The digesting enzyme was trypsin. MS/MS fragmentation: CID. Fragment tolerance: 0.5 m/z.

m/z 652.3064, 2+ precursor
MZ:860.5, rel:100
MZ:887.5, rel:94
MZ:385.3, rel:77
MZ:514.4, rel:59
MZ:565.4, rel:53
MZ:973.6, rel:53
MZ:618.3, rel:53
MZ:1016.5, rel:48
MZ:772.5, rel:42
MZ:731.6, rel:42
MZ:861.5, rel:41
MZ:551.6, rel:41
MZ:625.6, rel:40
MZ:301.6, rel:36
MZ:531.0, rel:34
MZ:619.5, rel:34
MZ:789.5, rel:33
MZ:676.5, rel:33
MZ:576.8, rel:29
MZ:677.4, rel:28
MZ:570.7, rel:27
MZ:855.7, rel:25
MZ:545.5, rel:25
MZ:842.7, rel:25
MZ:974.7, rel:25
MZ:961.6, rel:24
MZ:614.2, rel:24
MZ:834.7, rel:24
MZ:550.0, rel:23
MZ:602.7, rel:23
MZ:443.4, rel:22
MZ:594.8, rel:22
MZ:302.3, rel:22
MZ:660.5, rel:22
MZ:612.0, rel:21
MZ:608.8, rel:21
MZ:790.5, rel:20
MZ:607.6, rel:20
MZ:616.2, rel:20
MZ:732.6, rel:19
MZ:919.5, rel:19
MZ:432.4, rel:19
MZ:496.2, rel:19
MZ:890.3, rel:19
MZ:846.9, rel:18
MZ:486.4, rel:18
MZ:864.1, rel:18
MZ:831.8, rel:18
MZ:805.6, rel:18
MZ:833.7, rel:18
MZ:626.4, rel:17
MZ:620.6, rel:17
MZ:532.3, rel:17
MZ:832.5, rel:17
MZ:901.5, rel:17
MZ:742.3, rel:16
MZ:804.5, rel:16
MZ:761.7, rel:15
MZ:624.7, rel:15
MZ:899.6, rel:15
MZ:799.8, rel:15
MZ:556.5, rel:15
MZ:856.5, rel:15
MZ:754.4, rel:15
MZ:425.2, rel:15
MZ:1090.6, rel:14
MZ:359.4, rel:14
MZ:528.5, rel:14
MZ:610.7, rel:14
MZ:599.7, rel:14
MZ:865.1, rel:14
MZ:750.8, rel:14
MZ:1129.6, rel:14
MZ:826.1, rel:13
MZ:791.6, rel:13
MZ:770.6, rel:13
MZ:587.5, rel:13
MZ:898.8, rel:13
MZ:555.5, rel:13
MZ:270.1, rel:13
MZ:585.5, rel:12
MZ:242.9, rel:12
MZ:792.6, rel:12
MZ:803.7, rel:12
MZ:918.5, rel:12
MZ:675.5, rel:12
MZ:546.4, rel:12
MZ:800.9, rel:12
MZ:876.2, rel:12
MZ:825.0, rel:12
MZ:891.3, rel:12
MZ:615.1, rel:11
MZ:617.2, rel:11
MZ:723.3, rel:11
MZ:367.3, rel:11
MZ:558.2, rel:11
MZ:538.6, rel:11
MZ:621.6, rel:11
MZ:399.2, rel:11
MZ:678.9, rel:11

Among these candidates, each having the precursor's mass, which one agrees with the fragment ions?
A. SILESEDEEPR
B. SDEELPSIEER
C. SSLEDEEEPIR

C fits best. Per candidate, the matched b and y ions number 4 for A, 5 for B and 11 for C.

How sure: firm
Peak annotations: 385.3 [y_3] | 514.4 [y_4] | 772.5 [y_6] | 887.5 [y_7] | 1016.5 [y_8] | 565.4 [y_9++] | 532.3 [b_5] | 919.5 [b_8] | 367.3 [y_3-H2O] | 399.2 [b_4-H2O] | 1129.6 [b_10 or y_9]